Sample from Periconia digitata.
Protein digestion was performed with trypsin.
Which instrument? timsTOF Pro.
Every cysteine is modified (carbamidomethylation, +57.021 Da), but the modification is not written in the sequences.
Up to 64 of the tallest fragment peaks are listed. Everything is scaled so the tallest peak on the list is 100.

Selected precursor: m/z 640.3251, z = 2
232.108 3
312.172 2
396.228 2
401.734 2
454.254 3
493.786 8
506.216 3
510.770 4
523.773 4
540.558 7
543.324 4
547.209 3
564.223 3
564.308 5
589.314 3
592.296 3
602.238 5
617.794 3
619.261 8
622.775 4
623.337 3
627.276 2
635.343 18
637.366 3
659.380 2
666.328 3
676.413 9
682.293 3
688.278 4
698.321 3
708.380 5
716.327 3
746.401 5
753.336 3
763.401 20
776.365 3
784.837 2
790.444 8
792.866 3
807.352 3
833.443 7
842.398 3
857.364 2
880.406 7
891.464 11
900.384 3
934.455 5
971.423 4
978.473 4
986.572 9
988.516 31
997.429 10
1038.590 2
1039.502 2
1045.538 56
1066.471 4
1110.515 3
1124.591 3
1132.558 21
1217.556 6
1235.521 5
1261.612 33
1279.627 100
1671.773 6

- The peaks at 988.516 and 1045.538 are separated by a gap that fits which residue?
  Observed 57.022, residue mass 57.021, matched to glycine (G).

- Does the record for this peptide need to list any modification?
  No reportable modification.

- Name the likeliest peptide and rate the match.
  FSGPGAQAFLER (99%)

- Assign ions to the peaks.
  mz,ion
564.31,y4
627.28,b7-H2O
635.34,y5
698.32,b8-H2O
716.33,b8
763.40,y6
891.46,y8
988.52,y9
1045.54,y10
1132.56,y11
1279.63,precursor

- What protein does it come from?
  Aminomethyltransferase (PDIGIT_LOCUS7318, A0A9W4UDL8), residues 166 to 177.